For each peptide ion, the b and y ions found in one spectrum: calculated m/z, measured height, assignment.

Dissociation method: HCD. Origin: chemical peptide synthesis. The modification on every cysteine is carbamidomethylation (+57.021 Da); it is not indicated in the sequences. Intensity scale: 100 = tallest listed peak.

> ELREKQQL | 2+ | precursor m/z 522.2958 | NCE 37
912.490 (rel. 9) (b_7)
801.458 (rel. 15) (y_6)
784.431 (rel. 79) (b_6)
656.373 (rel. 100) (b_5)
528.278 (rel. 35) (b_4)
456.749 (rel. 22) (b_7^2)
401.233 (rel. 31) (y_6^2)
399.235 (rel. 22) (b_3)
392.719 (rel. 43) (b_6^2)
328.690 (rel. 6) (b_5^2)
260.160 (rel. 10) (y_2)
243.134 (rel. 72) (b_2)
132.102 (rel. 19) (y_1)

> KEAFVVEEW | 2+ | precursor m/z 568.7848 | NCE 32
932.472 (rel. 41) (b_8)
803.430 (rel. 41) (b_7)
674.387 (rel. 45) (b_6)
575.319 (rel. 51) (b_5)
562.251 (rel. 3) (y_4)
476.250 (rel. 14) (b_4)
463.182 (rel. 4) (y_3)
334.140 (rel. 13) (y_2)
329.182 (rel. 8) (b_3)
258.145 (rel. 8) (b_2)
205.097 (rel. 100) (y_1)

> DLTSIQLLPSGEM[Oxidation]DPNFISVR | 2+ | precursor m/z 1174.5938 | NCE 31
1577.763 (rel. 12) (y_14)
1464.679 (rel. 98) (y_13)
1401.693 (rel. 39) (b_13)
1280.594 (rel. 7) (y_11)
1094.530 (rel. 3) (y_9)
947.495 (rel. 3) (y_8)
884.509 (rel. 11) (b_8)
832.468 (rel. 100) (y_7)
789.385 (rel. 3) (y_14^2)
771.425 (rel. 51) (b_7)
735.415 (rel. 13) (y_6)
732.843 (rel. 11) (y_13^2)
658.341 (rel. 19) (b_6)
621.372 (rel. 2) (y_5)
530.282 (rel. 12) (b_5)
474.303 (rel. 8) (y_4)
417.198 (rel. 8) (b_4)
361.219 (rel. 25) (y_3)
330.166 (rel. 11) (b_3)
229.118 (rel. 14) (b_2)
175.119 (rel. 12) (y_1)

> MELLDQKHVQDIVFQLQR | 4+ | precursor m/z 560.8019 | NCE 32
1337.652 (rel. 1) (b_11)
1094.566 (rel. 4) (b_9)
848.940 (rel. 2) (b_14^2)
790.457 (rel. 13) (y_6)
775.406 (rel. 28) (b_13^2)
725.872 (rel. 49) (b_12^2)
691.389 (rel. 93) (y_5)
669.330 (rel. 100) (b_11^2)
623.351 (rel. 1) (y_10^2)
611.816 (rel. 10) (b_10^2)
602.285 (rel. 5) (b_5)
547.787 (rel. 5) (b_9^2)
544.320 (rel. 75) (y_4)
487.258 (rel. 5) (b_4)
484.250 (rel. 3) (b_12^3)
446.555 (rel. 6) (b_11^3)
416.262 (rel. 95) (y_3)
374.174 (rel. 29) (b_3)
346.198 (rel. 14) (y_5^2)
303.178 (rel. 28) (y_2)
261.090 (rel. 44) (b_2)
208.634 (rel. 3) (y_3^2)
175.119 (rel. 21) (y_1)